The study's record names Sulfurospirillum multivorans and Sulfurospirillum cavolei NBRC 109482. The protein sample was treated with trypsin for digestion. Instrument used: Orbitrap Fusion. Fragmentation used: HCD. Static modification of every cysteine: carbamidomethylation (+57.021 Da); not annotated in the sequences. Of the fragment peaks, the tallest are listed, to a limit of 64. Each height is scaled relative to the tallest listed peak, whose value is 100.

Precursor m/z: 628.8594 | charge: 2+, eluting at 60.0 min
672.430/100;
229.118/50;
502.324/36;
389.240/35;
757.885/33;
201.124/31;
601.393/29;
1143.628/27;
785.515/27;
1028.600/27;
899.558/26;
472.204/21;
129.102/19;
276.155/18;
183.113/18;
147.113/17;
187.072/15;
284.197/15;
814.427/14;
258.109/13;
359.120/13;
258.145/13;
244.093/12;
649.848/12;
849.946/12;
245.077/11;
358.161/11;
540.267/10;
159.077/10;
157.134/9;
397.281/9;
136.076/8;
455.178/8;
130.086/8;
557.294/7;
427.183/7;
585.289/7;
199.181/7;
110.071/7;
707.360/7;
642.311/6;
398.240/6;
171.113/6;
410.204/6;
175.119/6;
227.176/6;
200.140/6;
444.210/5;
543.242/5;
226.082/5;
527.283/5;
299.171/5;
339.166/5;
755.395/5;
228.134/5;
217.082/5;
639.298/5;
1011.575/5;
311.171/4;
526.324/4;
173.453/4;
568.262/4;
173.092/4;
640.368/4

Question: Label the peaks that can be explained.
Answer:
* 147.113 = y1
* 276.155 = y2
* 389.240 = y3
* 502.324 = y4
* 601.393 = y5
* 672.430 = y6
* 785.515 = y7
* 899.558 = y8
* 1028.600 = y9
* 1143.628 = y10
* 229.118 = b2
* 358.161 = b3
* 472.204 = b4
* 585.289 = b5
* 755.395 = b7
* 129.102 = y1-H2O
* 130.086 = y1-NH3
* 258.145 = y2-H2O
* 1011.575 = y9-NH3
* 455.178 = b4-NH3
* 568.262 = b5-NH3
* 639.298 = b6-NH3
* 201.124 = a2
* 444.210 = a4
* 557.294 = a5
* 171.113 = internal-AV
* 199.181 = internal-IL-CO
* 200.140 = internal-NI-CO
* 217.082 = internal-DE-CO
* 226.082 = internal-EN-H2O
* 227.176 = internal-IL
* 228.134 = internal-NI
* 244.093 = internal-EN
* 245.077 = internal-DE
* 284.197 = internal-IAV
* 299.171 = internal-NIA
* 359.120 = internal-DEN
* 397.281 = internal-IAVI
* 398.240 = internal-NIAV

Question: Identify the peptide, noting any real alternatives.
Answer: LDENIAVILEK
Certainty: 99%

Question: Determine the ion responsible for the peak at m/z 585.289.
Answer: Assignment for m/z 585.289: b5, i.e. the first 5 residues (LDENI), charge 1+.